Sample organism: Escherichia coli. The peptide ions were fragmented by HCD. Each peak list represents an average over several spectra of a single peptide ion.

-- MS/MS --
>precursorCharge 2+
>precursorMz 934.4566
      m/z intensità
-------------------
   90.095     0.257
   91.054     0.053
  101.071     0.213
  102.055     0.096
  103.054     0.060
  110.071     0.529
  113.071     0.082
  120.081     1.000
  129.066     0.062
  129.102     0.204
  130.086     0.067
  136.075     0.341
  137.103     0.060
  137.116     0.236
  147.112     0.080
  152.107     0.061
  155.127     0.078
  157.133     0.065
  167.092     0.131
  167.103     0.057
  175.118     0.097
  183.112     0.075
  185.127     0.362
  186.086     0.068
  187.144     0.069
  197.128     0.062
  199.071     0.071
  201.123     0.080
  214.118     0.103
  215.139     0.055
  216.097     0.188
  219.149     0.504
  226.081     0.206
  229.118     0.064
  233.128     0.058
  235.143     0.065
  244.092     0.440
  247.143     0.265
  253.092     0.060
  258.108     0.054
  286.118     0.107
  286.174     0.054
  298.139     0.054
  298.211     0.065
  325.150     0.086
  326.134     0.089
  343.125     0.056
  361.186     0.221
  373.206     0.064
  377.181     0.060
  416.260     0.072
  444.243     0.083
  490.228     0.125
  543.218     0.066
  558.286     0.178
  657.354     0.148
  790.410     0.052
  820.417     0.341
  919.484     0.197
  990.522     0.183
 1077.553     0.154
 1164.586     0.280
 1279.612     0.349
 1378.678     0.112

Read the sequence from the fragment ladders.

From precursor m/z 934.4566 and charge 2+, the neutral mass comes to 1866.899 Da.

y ions: C-terminus first, starting mass water plus a proton (19.018):
y1 185.127: +166.109 = R(+10.01)
y2 286.174: +101.047 = T
y3 373.206: +87.032 = S
y4 444.243: +71.037 = A
y5 558.286: +114.043 = N
y6 657.354: +99.068 = V
y7 820.417: +163.063 = Y
y8 919.484: +99.067 = V
y9 990.522: +71.038 = A
y10 1077.553: +87.031 = S
y11 1164.586: +87.033 = S
y12 1279.612: +115.026 = D
y13 1378.678: +99.066 = V
The last y ion falls 489.23 short of MH+, which corresponds to residues left unassigned

Here is the b series, read from the N-terminus and starting from a proton (1.007):
b2 247.143: +246.136 = a gap that may be F + V (this step gives no order)
b3 361.186: +114.043 = N
b4 490.228: +129.042 = E

Together the steps give (246.136 Da)NEVDSSAVYVNASTR[+10.0083], with each open stretch written as its mass.

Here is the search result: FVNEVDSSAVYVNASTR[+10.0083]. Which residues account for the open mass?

FV accounts for the 246.136 gap (calc. 246.137).
Its calculated mass is 1866.899 Da, and the precursor gives 1866.899.

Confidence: firm
Fragment matches:
imm. E 102.055
imm. F 120.081
imm. Y 136.075
y1 185.127
int. NA 186.086
int. EV-28 201.123
int. VN 214.118
int. NE-28 216.097
a2 219.149
int. NE-18 226.081
int. EV 229.118
int. NE 244.092
b2 247.143
y2 286.174
b3 361.186
y3 373.206
int. YVN 377.181
y4 444.243
b4 490.228
y5 558.286
y6 657.354
y7 820.417
y8 919.484
y9 990.522
y10 1077.553
y11 1164.586
y12 1279.612
y13 1378.678